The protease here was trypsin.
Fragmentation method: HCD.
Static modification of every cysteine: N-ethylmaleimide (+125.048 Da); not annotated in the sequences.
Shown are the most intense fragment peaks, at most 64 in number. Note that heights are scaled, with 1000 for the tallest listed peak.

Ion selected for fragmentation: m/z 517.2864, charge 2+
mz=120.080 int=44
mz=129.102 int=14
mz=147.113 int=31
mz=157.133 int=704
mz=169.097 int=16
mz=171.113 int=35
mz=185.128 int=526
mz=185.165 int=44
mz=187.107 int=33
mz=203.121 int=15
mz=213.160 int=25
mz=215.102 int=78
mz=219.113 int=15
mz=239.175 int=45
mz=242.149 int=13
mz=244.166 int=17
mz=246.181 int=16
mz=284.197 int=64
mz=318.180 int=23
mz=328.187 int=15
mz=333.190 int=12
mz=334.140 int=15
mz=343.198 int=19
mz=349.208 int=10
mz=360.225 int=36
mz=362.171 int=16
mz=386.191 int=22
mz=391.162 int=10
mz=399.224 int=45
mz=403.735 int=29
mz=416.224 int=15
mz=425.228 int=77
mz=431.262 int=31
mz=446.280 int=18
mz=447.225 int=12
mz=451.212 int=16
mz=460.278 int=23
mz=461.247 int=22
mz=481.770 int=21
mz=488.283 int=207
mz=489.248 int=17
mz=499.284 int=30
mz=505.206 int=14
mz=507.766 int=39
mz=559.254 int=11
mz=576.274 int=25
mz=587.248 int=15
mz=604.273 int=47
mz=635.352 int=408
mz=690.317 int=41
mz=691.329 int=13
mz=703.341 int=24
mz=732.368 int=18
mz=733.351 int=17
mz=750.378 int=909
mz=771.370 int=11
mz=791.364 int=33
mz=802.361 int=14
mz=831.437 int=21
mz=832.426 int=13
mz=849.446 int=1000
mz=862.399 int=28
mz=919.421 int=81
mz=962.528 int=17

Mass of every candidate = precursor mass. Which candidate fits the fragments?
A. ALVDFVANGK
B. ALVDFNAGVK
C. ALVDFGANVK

C. b and y ions with a match: 12 for A, 13 for B and 15 for C.

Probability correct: 99%
Ions assigned: y1 147.113 | y2 246.181 | y3 360.225 | y4 431.262 | y5 488.283 | y6 635.352 | y6^2 318.180 | y7 750.378 | y8 849.446 | y8^2 425.228 | y9 962.528 | y9^2 481.770 | b2 185.128 | b3 284.197 | b4 399.224 | y1-H2O 129.102 | y3-NH3 343.198 | y7-H2O 732.368 | y7-NH3 733.351 | y8-H2O 831.437 | y8-NH3 832.426 | y8-H2O^2 416.224 | b8-NH3 771.370 | a2 157.133 | LV-CO internal 185.165 | VD-CO internal 187.107 | LV internal 213.160 | VD internal 215.102 | LVD internal 328.187 | VDF internal 362.171 | DFGA internal 391.162 | Imm-F 120.080